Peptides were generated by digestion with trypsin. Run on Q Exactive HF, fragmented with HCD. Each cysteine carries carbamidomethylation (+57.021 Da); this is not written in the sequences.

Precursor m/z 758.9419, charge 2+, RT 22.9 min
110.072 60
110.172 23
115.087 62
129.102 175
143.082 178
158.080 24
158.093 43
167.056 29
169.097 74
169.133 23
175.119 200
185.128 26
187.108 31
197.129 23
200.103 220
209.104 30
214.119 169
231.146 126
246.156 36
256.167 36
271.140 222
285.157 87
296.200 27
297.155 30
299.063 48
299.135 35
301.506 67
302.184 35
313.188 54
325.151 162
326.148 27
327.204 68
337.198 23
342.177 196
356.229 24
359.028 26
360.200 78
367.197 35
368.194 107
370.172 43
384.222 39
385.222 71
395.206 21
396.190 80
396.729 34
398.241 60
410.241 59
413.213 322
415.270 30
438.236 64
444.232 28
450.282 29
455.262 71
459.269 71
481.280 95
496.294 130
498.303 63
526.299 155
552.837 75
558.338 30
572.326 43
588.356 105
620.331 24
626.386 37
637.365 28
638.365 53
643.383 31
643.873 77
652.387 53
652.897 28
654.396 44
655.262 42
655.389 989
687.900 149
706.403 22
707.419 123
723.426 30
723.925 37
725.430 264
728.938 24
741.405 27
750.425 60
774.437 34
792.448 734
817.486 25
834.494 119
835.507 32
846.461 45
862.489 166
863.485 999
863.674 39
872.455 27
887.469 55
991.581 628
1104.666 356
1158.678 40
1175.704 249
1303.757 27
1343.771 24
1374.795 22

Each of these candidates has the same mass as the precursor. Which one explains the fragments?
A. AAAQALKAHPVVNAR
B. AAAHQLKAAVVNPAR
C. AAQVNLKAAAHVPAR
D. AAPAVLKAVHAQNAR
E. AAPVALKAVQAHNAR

Pick A, AAAQALKAHPVVNAR. Ion matches (b and y): 28 for A, 12 for B, 10 for C, 8 for D and 8 for E.

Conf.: confident
Interpreted peaks: 863.485 (y8); 655.389 (y6); 792.448 (y7); 991.581 (y9); 1104.666 (y10); 413.213 (b5); 725.430 (b8); 1175.704 (y11); 271.140 (int(AAQ)); 200.103 (int(AQ)); 175.119 (y1); 342.177 (b4); 143.082 (b2); 214.119 (b3); 862.489 (b9); 325.151 (b4-NH3); 526.299 (b6); 687.900 (y13(2+)); 496.294 (y9(2+)); 707.419 (b8-H2O); 834.494 (a9); 588.356 (y11(2+)); 481.280 (int(PVVNA)); 285.157 (int(VNA)); 396.190 (b5-NH3); 360.200 (y3); 643.873 (y12-NH3(2+)); 552.837 (y10(2+)); 459.269 (y4); 385.222 (a5); 498.303 (a6); 115.087 (a2); 750.425 (precursor-NH3(2+)); 110.072 (imm H); 410.241 (int(PVVN)); 313.188 (int(QAL)); 652.387 (y12(2+)); 638.365 (y6-NH3); 846.461 (y8-NH3); 654.396 (b7); 158.093 (y1-NH3); 1158.678 (y11-NH3); 384.222 (int(AQAL)); 723.925 (y14(2+) iso1); 246.156 (y2); 396.729 (y7(2+)); 209.104 (int(AH)); 558.338 (y5); 723.426 (y14(2+)); 450.282 (int(LKAH)); 637.365 (b7-NH3); 1303.757 (y12); 185.128 (int(AL)); 197.129 (int(PV)); 169.133 (int(PV-CO)); 337.198 (int(KAH)); 1374.795 (y13); 395.206 (b5-H2O)